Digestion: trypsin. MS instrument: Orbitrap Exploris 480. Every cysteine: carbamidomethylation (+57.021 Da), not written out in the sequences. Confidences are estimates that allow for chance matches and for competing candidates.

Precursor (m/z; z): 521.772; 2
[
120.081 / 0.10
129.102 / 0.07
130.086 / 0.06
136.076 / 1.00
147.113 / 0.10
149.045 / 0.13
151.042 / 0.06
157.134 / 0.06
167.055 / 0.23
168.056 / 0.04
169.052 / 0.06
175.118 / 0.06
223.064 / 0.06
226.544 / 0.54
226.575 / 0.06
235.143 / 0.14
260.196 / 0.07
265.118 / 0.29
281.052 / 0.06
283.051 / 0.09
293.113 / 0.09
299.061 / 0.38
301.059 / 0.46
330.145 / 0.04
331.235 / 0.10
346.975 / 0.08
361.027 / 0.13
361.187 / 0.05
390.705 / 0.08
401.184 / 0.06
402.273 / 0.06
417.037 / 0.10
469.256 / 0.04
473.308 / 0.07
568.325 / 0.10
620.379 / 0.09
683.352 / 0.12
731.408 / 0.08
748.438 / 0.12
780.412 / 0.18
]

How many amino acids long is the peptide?
8 residues.

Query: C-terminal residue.
R (arginine).

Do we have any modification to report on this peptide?
The answer is no.

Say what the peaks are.
175.118 = y1 +R, 469.256 = y3 +FF, 568.325 = y4 +V, 683.352 = y5 +D, 780.412 = y6 +P, 390.705 = y6^2, 235.143 = a2, 120.081 = imm(F), 136.076 = imm(Y)

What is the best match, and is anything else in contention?
#1 YVPDVFFR | confident

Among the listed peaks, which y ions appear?
y1, y3, y4, y5 and y6.